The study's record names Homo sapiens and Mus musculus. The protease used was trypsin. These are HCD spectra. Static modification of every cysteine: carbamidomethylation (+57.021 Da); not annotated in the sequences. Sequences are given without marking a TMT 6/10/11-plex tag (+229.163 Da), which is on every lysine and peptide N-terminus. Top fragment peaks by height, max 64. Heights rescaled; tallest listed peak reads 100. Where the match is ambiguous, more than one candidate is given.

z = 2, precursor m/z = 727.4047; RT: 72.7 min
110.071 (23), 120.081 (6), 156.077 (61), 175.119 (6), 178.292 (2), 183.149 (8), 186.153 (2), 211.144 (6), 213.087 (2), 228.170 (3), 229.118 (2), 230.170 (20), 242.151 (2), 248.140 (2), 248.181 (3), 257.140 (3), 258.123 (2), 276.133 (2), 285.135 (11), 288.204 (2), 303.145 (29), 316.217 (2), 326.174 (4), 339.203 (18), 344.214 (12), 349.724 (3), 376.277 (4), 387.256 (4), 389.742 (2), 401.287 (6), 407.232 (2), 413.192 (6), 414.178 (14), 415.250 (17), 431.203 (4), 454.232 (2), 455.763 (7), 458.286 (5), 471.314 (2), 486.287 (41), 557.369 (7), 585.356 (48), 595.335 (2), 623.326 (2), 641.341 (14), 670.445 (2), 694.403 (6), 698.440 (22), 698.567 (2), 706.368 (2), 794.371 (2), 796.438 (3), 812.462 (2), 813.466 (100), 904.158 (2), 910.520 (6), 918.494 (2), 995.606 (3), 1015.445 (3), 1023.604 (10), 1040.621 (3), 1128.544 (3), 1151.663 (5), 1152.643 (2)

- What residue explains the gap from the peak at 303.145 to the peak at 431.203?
  The distance between the peaks is 128.058, which fits the residue mass of glutamine (Q), 128.059.

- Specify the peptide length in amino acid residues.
  The peptide is 11 residues long.

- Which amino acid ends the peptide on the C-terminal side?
  Histidine, H.

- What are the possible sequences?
  NAAVIDPLQFH
ID confidence: 99%

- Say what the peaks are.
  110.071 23 immonium H
120.081 6 immonium F
156.077 61 y1+
175.119 6 ?
178.292 2 ?
183.149 8 int(PL-CO)
186.153 2 ?
211.144 6 int(PL)
213.087 2 int(DP)
228.170 3 ?
229.118 2 int(ID)
230.170 20 whole tag
242.151 2 int(LQ)
248.140 2 int(QF-CO)
248.181 3 ?
257.140 3 ?
258.123 2 ?
276.133 2 int(QF)
285.135 11 y2-H2O+
288.204 2 ?
303.145 29 y2+
316.217 2 a1+
326.174 4 ?
339.203 18 int(PLQ)
344.214 12 b1+
349.724 3 ?
376.277 4 ?
387.256 4 a2+
389.742 2 ?
401.287 6 ?
407.232 2 ?
413.192 6 y3-H2O+
414.178 14 y3-NH3+
415.250 17 b2+
431.203 4 y3+
454.232 2 int(DPLQ)
455.763 7 ?
458.286 5 ?
471.314 2 ?
486.287 41 b3+
557.369 7 ?
585.356 48 b4+
595.335 2 ?
623.326 2 ?
641.341 14 y5+
670.445 2 a5+
694.403 6 ?
698.440 22 b5+
698.567 2 ?
706.368 2 ?
794.371 2 ?
796.438 3 b6-NH3+
812.462 2 ?
813.466 100 b6+
904.158 2 ?
910.520 6 b7+
918.494 2 ?
995.606 3 a8+
1015.445 3 ?
1023.604 10 b8+
1040.621 3 ?
1128.544 3 ?
1151.663 5 b9+
1152.643 2 ?

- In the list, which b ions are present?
  b1, b2, b3, b4, b5, b6, b7, b8 and b9.

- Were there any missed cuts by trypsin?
  Zero missed sites.

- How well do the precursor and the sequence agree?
  Theoretical m/z 727.4037; mass error +1.4 ppm.